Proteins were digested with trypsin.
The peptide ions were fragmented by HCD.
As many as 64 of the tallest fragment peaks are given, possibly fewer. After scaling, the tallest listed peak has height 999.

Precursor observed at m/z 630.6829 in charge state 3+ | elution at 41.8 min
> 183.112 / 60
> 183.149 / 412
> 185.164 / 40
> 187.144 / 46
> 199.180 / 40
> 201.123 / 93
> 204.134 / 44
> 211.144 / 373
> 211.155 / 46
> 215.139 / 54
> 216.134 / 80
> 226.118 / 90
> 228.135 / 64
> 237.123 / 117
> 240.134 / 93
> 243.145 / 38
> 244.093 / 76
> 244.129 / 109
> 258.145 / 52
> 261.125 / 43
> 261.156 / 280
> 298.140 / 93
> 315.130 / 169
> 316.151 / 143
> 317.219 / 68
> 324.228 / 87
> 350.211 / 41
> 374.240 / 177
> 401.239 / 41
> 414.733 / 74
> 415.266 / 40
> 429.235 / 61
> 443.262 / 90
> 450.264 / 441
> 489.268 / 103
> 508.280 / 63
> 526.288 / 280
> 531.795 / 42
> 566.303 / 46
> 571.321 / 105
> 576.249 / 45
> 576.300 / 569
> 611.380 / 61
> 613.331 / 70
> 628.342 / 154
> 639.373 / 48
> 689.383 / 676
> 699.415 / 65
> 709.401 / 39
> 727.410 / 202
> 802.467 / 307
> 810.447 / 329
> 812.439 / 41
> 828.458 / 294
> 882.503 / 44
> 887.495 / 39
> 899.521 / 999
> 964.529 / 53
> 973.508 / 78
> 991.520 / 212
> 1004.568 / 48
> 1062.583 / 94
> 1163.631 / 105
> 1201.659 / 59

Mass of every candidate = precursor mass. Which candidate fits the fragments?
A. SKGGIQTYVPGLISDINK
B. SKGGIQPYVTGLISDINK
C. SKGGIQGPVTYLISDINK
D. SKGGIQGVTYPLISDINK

D (SKGGIQGVTYPLISDINK). Counting the matched b and y ions gives 10 for A, 10 for B, 11 for C and 20 for D.

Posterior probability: 99%
Marked peaks: internal VT-H2O 183.112; internal PL-CO 183.149; internal VT 201.123; internal PL 211.144; b2 216.134; internal IN 228.135; internal GVT-H2O 240.134; y2-H2O 243.145; y2-NH3 244.129; internal GVT 258.145; internal YP 261.125; y2 261.156; internal ISD-H2O 298.140; internal ISD 316.151; internal PLI 324.228; y3 374.240; b9(2+) 414.733; a5 415.266; internal LISD 429.235; b5 443.262; y8(2+) 450.264; y4 489.268; internal PLISD 526.288; y9(2+) 531.795; b6 571.321; y5 576.300; b7 628.342; internal PLISDI 639.373; y6 689.383; a8 699.415; b8-H2O 709.401; b8 727.410; y7 802.467; b9-H2O 810.447; b9 828.458; y8 899.521; b10-H2O 973.508; b10 991.520; y9 1062.583; y10 1163.631; b12 1201.659